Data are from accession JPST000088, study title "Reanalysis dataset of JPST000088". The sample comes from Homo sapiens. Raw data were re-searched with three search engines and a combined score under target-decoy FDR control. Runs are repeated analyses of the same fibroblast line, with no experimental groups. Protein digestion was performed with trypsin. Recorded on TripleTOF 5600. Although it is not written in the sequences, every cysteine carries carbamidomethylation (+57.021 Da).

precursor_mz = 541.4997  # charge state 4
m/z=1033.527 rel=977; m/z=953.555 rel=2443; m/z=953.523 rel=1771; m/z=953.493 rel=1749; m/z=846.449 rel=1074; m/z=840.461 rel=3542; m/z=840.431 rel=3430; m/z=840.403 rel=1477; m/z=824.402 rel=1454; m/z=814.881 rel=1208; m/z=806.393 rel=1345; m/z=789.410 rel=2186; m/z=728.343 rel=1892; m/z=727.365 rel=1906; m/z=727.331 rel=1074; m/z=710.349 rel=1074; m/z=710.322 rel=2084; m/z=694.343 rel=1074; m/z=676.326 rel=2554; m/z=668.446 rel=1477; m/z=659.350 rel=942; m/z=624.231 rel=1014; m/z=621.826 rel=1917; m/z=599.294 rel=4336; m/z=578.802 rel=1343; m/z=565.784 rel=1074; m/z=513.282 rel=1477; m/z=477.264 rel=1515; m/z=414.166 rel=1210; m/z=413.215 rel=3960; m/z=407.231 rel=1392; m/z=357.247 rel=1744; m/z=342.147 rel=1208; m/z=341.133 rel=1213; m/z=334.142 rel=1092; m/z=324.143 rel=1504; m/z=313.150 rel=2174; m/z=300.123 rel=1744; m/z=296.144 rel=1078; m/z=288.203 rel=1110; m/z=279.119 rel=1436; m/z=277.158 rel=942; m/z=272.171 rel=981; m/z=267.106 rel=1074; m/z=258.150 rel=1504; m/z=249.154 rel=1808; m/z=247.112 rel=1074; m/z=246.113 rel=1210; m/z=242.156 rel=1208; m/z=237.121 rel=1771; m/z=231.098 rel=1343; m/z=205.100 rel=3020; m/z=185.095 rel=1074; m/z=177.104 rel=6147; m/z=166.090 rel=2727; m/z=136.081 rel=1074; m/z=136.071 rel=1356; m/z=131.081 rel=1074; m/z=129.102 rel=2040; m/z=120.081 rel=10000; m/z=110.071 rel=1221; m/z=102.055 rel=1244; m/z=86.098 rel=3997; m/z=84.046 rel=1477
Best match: GFESPSDNSSAMLLQWHEK
ID confidence: 90%
Other contenders: -
Mods: none
Calculated monoisotopic mass: 2161.9739 Da
Precursor mass error: -1.9 ppm
Matched intensity: 45%
Cleavages seen: 8 of 18
Protein match: Actin-related protein 2/3 complex subunit 5 (ARPC5, O15511)
Species: Homo sapiens
Peak annotations:
m/z=1033.527 rel=977 annotation=none; m/z=953.555 rel=2443 annotation=none; m/z=953.523 rel=1771 annotation=y7; m/z=953.493 rel=1749 annotation=none; m/z=846.449 rel=1074 annotation=none; m/z=840.461 rel=3542 annotation=none; m/z=840.431 rel=3430 annotation=y6; m/z=840.403 rel=1477 annotation=none; m/z=824.402 rel=1454 annotation=none; m/z=814.881 rel=1208 annotation=y14-NH3++; m/z=806.393 rel=1345 annotation=none; m/z=789.410 rel=2186 annotation=none; m/z=728.343 rel=1892 annotation=none; m/z=727.365 rel=1906 annotation=y5; m/z=727.331 rel=1074 annotation=none; m/z=710.349 rel=1074 annotation=none; m/z=710.322 rel=2084 annotation=y5-NH3; m/z=694.343 rel=1074 annotation=none; m/z=676.326 rel=2554 annotation=none; m/z=668.446 rel=1477 annotation=none; m/z=659.350 rel=942 annotation=none; m/z=624.231 rel=1014 annotation=none; m/z=621.826 rel=1917 annotation=y10++; m/z=599.294 rel=4336 annotation=y4; m/z=578.802 rel=1343 annotation=none; m/z=565.784 rel=1074 annotation=none; m/z=513.282 rel=1477 annotation=none; m/z=477.264 rel=1515 annotation=y7++; m/z=414.166 rel=1210 annotation=int(PSDN); m/z=413.215 rel=3960 annotation=y3; m/z=407.231 rel=1392 annotation=none; m/z=357.247 rel=1744 annotation=none; m/z=342.147 rel=1208 annotation=none; m/z=341.133 rel=1213 annotation=none; m/z=334.142 rel=1092 annotation=b3; m/z=324.143 rel=1504 annotation=none; m/z=313.150 rel=2174 annotation=none; m/z=300.123 rel=1744 annotation=none; m/z=296.144 rel=1078 annotation=none; m/z=288.203 rel=1110 annotation=none; m/z=279.119 rel=1436 annotation=none; m/z=277.158 rel=942 annotation=none; m/z=272.171 rel=981 annotation=none; m/z=267.106 rel=1074 annotation=none; m/z=258.150 rel=1504 annotation=y2-H2O; m/z=249.154 rel=1808 annotation=none; m/z=247.112 rel=1074 annotation=none; m/z=246.113 rel=1210 annotation=none; m/z=242.156 rel=1208 annotation=none; m/z=237.121 rel=1771 annotation=none; m/z=231.098 rel=1343 annotation=none; m/z=205.100 rel=3020 annotation=b2; m/z=185.095 rel=1074 annotation=none; m/z=177.104 rel=6147 annotation=a2; m/z=166.090 rel=2727 annotation=none; m/z=136.081 rel=1074 annotation=none; m/z=136.071 rel=1356 annotation=none; m/z=131.081 rel=1074 annotation=none; m/z=129.102 rel=2040 annotation=y1-H2O; m/z=120.081 rel=10000 annotation=imm. F; m/z=110.071 rel=1221 annotation=imm. H; m/z=102.055 rel=1244 annotation=imm. E; m/z=86.098 rel=3997 annotation=imm. L/I; m/z=84.046 rel=1477 annotation=none